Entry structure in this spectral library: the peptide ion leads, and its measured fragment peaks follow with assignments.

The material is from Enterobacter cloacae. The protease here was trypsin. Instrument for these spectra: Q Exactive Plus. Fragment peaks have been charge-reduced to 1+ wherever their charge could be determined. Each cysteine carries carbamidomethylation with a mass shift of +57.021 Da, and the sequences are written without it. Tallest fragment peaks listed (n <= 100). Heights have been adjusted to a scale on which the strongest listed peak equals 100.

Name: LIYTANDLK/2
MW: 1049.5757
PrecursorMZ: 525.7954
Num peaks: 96
74.061 3 imm(T)
84.045 4
84.082 14 imm(K-NH3)
86.097 100 imm(L/I)
87.056 1 imm(N)
88.040 4 imm(D)
89.072 1
101.072 4
102.056 5
110.072 8
120.081 3
127.087 15
129.066 1
129.103 11 y1-H2O
130.087 2 y1-NH3
136.076 23 imm(Y)
142.123 1
143.118 1
147.113 4 y1
157.134 1
158.093 2 int AN-CO
159.092 1
169.134 2
172.108 1
173.056 2
173.129 10
175.119 9
183.113 1
185.129 1
185.165 10
186.088 1 int AN
187.144 5
197.129 3
198.124 1
199.181 46 a2
200.104 2
200.140 3
201.124 3
213.160 5
215.139 4
217.082 1
226.119 11
227.176 10 b2
228.135 2
232.141 2
235.144 13
237.123 2 int YT-CO
240.171 1
243.146 15
247.108 1 int YT-H2O
249.160 2
260.197 6 y2
263.139 9
265.120 3 int YT
275.208 2
276.167 2
284.103 2
296.197 1
301.115 2 int AND
318.145 1
339.204 4
356.230 3
360.199 1
362.208 1
375.227 2 y3
379.209 4
402.162 2 int TAND
461.273 2
473.281 1 b4-H2O
476.248 2
489.267 4 y4
508.252 2
515.248 1
531.253 2
560.305 9 y5
565.225 4
574.333 7
577.294 8
578.282 1
595.284 20
660.295 1
661.355 12 y6
673.349 1
678.318 1
690.378 7
694.353 30
696.860 2
789.447 16
806.407 3 y7-H2O
807.437 31
824.415 40 y7
831.462 3
937.491 3
1237.622 3
1462.750 1
1559.766 1
ID confidence: confident, 99%